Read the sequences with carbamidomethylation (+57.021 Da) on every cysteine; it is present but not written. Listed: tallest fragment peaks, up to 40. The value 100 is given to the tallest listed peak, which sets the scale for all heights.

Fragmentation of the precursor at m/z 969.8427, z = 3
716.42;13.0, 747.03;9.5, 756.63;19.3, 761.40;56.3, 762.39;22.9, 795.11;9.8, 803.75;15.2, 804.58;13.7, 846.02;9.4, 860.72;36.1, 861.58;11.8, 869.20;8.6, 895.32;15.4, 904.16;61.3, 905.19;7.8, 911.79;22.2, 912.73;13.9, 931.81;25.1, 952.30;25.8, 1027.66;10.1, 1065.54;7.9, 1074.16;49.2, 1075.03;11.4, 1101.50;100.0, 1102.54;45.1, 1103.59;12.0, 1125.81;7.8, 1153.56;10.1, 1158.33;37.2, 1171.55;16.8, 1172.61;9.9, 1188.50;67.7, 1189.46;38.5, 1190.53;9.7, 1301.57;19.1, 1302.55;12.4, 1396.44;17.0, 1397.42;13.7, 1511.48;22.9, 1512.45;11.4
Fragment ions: 761.40: y7; 1101.50: y10; 1188.50: y11; 1301.57: y12; 756.63: y14(2+); 931.81: y26(3+); 1171.55: b11; 803.75: b15(2+); 860.72: b16(2+); 904.16: b17(2+); 952.30: b18(2+); 1074.16: b20(2+); 1158.33: b22(2+); 1153.56: b11-18; 716.42: b6 or b20(3+); 762.39: y7 M+1; 1102.54: y10 M+1; 1172.61: b11 M+1; 1189.46: y11 M+1
Candidate: DGMQKRPGTLSPQPLLSPQDPAALSFR
Probability correct: 0.90
Alternatives: nothing close
Mods: none; Theoretical neutral mass: 2906.5073 Da; Backbone bonds with an ion: 9 of 26; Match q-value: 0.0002; Protein: Purkinje cell protein 2 (Pcp2, A0A8I5ZW35); Position in protein: 133-159; Protein's organism: Rattus norvegicus; Precursor neutral mass: 2906.506 Da; Order taken from the database: G2-S11, P12-Q13, P14-L15, Q19-D20, P21-A22, A23-R27

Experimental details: Organism of origin: Rattus norvegicus. Experimental condition: strain: Brown Norway; material: retina. Proteins were proteolysed with trypsin. Mass spectrometer: LTQ Orbitrap Velos. Low-resolution MS/MS; allow 0.5 m/z on fragment masses.